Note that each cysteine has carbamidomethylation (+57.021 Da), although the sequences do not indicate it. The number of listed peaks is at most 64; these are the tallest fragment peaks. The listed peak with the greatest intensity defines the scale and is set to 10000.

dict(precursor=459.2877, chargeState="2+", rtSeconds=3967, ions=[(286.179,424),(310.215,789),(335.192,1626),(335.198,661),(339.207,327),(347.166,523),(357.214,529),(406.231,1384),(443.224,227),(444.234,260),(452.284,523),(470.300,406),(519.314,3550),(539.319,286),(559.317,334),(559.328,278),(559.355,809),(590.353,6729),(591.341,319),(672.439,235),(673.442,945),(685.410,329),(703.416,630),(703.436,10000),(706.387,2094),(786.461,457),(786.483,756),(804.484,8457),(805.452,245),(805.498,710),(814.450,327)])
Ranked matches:
1) ITLALATSK (prob. 99%)
Chemical formula: C41H76N10O13 | Calculated monoisotopic mass: 916.5593 Da | Precursor error: +1.6 ppm | Protein match: Capsid and scaffold protein (A0A6M4B771) | Residues: 261-269 | Measured neutral mass: 916.561 Da
Annotated peaks: 703.436 [y7], 804.484 [y8], 590.353 [y6], 519.314 [y5], 335.192 [y3], 406.231 [y4], 310.215 [b3-H2O], 357.214 [int(ALAT)], 286.179 [int(TLA)]

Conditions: Digestion was done with trypsin. Instrument used: timsTOF HT.